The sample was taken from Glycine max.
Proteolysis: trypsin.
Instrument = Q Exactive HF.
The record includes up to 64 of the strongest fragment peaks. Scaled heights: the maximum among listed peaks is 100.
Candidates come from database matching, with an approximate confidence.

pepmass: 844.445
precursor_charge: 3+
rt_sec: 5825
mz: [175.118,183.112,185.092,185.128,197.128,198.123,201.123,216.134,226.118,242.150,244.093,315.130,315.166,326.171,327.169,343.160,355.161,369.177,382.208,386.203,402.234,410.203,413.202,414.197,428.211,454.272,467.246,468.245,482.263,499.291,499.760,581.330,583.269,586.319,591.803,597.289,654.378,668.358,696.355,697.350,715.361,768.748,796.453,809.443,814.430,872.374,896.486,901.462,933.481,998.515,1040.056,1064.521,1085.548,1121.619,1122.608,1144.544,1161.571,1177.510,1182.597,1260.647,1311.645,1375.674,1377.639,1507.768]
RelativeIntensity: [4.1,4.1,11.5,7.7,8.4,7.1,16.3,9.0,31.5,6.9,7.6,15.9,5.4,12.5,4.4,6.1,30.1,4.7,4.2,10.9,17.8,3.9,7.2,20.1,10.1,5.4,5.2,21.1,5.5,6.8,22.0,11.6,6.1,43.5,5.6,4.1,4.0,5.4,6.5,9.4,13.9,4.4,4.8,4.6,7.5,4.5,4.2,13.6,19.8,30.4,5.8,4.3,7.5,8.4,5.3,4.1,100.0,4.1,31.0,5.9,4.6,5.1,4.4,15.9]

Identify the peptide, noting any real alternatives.
* DLPQELLSKPVEPSPSVEPSPSAK, 0.99

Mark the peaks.
586.32 y6, 1182.60 y12, 998.52 y10, 355.16 internal PQE, 499.76 y10^2, 468.25 internal LPQE, 402.23 y4, 201.12 a2, 1507.77 y15, 715.36 y7, 901.46 y9, 326.17 b3, 581.33 internal PQELL, 697.35 y7-H2O, 1121.62 b10, 1085.55 y11, 814.43 y8, 413.20 internal VEPS, 696.36 b6, 343.16 internal SPSA, 583.27 b5, 591.80 y12^2, 668.36 a6, 369.18 internal PSPS, 1311.65 y13, 809.44 b7, 597.29 internal PSPSVE

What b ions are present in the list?
b3, b5, b6, b7 and b10.

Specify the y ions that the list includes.
y4, y6, y7, y8, y9, y10, y11, y12, y13 and y15.

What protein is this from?
allene-oxide cyclase (AOC3, F6KBT3), residues 221 to 244.

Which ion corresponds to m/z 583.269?
That peak, m/z 583.269, is b5: the first 5 residues (DLPQE), charge 1+.